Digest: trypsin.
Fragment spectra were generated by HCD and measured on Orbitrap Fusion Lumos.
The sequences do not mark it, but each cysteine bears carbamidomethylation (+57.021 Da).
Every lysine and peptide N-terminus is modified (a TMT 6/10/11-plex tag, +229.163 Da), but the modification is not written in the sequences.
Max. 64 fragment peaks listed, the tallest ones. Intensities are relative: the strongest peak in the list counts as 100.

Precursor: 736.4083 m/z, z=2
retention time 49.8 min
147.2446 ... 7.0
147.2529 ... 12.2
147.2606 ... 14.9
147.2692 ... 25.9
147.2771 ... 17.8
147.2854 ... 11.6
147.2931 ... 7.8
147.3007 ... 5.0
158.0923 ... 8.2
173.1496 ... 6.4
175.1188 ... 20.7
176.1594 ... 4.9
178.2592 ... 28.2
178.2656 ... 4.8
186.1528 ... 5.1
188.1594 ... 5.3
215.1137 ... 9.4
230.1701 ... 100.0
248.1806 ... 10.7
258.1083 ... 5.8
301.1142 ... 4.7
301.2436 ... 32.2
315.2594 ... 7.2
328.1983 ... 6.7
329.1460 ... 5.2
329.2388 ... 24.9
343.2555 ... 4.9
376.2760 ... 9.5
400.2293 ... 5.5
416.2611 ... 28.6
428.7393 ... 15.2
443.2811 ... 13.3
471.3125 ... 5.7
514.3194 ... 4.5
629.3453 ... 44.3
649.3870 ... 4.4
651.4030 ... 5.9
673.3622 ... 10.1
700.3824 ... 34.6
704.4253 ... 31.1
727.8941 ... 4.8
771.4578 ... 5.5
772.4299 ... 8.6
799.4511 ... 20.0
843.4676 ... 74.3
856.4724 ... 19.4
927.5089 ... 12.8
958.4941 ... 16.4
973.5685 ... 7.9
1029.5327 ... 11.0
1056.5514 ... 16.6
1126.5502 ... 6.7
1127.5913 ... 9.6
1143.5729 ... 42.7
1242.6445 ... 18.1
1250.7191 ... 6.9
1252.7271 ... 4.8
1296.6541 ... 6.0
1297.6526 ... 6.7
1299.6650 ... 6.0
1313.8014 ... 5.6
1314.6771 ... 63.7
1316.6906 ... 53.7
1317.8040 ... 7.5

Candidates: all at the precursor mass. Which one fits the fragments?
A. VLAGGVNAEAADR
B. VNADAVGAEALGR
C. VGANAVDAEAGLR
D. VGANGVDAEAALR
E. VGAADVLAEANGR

B, that is, VNADAVGAEALGR. b and y ions that find a matching peak: 3 for A, 18 for B, 8 for C, 3 for D and 3 for E.

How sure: 99%
Ion assignments:
  158.09 y1-NH3
  175.12 y1
  215.11 y2-NH3
  230.17 tag ion
  258.11 int ADA
  301.11 int NAD
  301.24 a1
  328.20 y3-NH3
  329.15 int GAEA
  329.24 b1
  416.26 y4
  443.28 b2
  514.32 b3
  629.35 b4
  673.36 y7
  700.38 b5
  727.89 precursor-NH3(2+)
  771.46 a6
  772.43 y8
  799.45 b6
  843.47 y9
  856.47 b7
  927.51 b8
  958.49 y10
  1029.53 y11
  1056.55 b9
  1126.55 y12-NH3
  1127.59 b10
  1143.57 y12